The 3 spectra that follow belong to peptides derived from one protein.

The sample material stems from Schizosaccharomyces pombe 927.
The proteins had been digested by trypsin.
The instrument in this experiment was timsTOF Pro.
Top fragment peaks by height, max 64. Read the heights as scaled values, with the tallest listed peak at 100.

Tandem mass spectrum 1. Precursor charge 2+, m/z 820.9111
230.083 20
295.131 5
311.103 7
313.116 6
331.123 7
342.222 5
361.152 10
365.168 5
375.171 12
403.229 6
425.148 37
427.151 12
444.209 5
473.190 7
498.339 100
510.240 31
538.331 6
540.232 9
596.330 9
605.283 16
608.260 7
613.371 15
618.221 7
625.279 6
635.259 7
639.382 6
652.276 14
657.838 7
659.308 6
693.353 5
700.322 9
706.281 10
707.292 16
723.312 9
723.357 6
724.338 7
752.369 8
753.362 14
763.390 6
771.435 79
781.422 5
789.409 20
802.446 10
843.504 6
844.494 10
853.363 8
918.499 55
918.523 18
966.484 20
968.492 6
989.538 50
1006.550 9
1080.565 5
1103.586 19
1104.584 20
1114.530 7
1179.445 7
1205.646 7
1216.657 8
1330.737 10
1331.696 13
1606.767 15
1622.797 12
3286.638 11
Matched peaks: b2+ at 311.103, b3-CH4SO+ at 361.152, int(M(+15.99)NL) at 375.171, b3+ at 425.148, y4+ at 498.339, y5-NH3+ at 596.330, y5+ at 613.371, b5-NH3+ at 635.259, b5+ at 652.276, b6-NH3+ at 706.281, b6+ at 723.312, y7+ at 771.435, b7-NH3+ at 853.363, y8+ at 918.499, y9+ at 989.538, y10+ at 1103.586, y10+ isotope at 1104.584, y11+ at 1216.657
Top hit: YM(+15.99)NLNAFGTDPLLR
P(correct): 99%
Other contenders: none

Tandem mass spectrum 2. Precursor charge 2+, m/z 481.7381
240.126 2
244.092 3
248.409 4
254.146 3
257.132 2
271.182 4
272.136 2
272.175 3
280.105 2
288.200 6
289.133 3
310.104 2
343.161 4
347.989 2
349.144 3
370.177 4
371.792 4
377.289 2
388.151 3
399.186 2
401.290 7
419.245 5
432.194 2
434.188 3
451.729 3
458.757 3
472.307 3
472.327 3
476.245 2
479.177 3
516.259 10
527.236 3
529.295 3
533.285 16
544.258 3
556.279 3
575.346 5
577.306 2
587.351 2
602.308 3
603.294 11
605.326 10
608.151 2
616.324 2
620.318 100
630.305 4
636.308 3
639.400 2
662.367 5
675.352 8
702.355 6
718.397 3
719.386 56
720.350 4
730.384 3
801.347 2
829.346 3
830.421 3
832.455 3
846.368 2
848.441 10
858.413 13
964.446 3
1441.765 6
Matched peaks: b2+ at 244.092, y2+ at 288.200, b3+ at 343.161, y3+ at 419.245, int(VSNM) at 432.194, y4-NH3+ at 516.259, y4+ at 533.285, y5-H2O+ at 602.308, y5-NH3+ at 603.294, y5+ at 620.318, y6-NH3+ at 702.355, y6+ at 719.386, y7-H2O+ at 830.421
Top hit: NEVSNMLR
P(correct): 99%
Other contenders: none

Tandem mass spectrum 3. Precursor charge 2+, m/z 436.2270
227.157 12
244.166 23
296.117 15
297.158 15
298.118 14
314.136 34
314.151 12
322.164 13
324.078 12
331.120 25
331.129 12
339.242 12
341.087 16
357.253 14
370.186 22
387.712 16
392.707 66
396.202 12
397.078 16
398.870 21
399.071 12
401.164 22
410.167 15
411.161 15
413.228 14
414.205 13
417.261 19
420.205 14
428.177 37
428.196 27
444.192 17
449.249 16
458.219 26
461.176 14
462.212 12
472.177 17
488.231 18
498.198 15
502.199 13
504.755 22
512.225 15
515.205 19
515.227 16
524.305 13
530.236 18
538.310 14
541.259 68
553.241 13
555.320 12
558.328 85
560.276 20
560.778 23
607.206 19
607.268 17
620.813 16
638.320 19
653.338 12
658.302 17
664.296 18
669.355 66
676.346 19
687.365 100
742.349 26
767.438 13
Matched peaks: y2+ at 244.166, b3+ at 314.136, y3-H2O+ at 339.242, y3+ at 357.253, y7++ at 392.707, b4+ at 401.164, int(PESN) at 428.177, b5+ at 515.205, int(PESNI) at 541.259, y5+ at 558.328, y6-H2O+ at 669.355, y6+ at 687.365
Top hit: SPESNIPK
P(correct): 99%
Other contenders: none

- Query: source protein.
  LETM1 domain-containing protein mdm28, mitochondrial (mdm28, O13920).

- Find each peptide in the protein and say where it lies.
  NEVSNMLR (211-218), YMNLNAFGTDPLLR (284-297), SPESNIPK (462-469).

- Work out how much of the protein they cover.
  The peptides include 30 of the 473 residues of the protein (6%).